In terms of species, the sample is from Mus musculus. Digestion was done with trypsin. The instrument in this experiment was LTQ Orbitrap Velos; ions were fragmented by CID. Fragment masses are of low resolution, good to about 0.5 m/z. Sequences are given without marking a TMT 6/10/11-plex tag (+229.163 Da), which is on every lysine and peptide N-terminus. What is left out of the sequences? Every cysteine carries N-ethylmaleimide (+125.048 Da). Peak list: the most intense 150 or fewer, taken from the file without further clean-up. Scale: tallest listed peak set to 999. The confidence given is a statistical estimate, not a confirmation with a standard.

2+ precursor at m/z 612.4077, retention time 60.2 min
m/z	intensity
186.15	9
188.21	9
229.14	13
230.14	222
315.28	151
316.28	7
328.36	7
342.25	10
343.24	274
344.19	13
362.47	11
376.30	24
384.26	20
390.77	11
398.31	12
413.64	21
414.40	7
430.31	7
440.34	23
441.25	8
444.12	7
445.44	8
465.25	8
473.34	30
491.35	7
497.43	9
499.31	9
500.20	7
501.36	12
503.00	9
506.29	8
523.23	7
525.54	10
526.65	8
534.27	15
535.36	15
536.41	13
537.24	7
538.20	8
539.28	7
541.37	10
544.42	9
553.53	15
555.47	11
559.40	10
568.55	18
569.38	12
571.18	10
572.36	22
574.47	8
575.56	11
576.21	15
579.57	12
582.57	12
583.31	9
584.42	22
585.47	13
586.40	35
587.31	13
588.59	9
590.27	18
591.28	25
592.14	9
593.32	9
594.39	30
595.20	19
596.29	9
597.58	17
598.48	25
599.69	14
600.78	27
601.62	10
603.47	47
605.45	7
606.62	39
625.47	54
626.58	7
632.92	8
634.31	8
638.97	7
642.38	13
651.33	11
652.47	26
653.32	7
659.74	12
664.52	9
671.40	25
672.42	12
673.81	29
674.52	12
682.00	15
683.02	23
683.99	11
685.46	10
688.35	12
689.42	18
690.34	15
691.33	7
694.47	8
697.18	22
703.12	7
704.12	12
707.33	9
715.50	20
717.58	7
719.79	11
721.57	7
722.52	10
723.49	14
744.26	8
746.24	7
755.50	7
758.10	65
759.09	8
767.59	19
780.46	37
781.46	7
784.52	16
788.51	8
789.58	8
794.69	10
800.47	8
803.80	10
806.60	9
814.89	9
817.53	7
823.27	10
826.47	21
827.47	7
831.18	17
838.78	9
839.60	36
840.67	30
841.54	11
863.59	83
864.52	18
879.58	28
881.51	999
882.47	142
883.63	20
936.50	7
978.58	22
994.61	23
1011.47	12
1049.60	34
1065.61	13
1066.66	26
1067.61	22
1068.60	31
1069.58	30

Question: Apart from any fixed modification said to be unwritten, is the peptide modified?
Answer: No reportable modification.

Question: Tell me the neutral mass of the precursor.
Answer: It comes to 1222.801 Da, via (m/z − 1.00728) × 2.

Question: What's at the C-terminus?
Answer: Arginine [R].

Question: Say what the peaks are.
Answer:
* 572.36 = y6
* 671.40 = y7
* 881.51 = y9
* 343.24 = b1
* 440.34 = b2
* 652.47 = b4
* 780.46 = b6
* 879.58 = b7
* 978.58 = b8
* 1049.60 = b9
* 863.59 = y9-H2O
* 315.28 = a1
* 603.47 = prec-H2O++
* 441.25 = b2 isotope
* 653.32 = b4 isotope
* 672.42 = y7 isotope
* 781.46 = b6 isotope
* 864.52 = y9-H2O isotope
* 882.47 = y9 isotope

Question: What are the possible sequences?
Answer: IPIVAGVVAR (confident)

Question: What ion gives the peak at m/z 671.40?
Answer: At m/z 671.40 the ion is y7, which denotes the last 7 residues (VAGVVAR), charge 1+.

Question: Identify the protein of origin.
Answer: Mitochondrial glutathione transporter SLC25A40 (Slc25a40, Q8BGP6), residues 144 to 153.

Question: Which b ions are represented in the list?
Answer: b1, b2, b4, b6, b7, b8 and b9.

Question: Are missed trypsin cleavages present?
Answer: It has none.